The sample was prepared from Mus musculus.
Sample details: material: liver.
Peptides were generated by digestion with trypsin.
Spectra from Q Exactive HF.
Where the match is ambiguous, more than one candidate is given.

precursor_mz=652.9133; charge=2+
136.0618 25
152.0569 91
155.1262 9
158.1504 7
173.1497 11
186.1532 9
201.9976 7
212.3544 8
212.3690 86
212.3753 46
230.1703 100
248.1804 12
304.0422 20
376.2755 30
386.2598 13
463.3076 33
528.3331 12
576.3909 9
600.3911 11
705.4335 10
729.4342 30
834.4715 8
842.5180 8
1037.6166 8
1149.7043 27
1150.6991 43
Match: LK[+229.1629]EEISK[+229.1629], probability 99%
Mods: a TMT 6/10/11-plex tag on K2 and a TMT 6/10/11-plex tag on K7
Elemental formula: C53[13C]8H107N11[15N]2O17
Precursor mass error: +0.3 ppm
Intensity explained: 35%
Backbone bonds with an ion: 5 of 6
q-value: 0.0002
Taxon: Mus musculus
Identified fragments: 230.1703 (tag ion), 376.2755 (y1+), 463.3076 (y2+), 576.3909 (y3+), 600.3911 (b3+), 705.4335 (y4+), 729.4342 (b4+), 834.4715 (y5+), 842.5180 (b5+)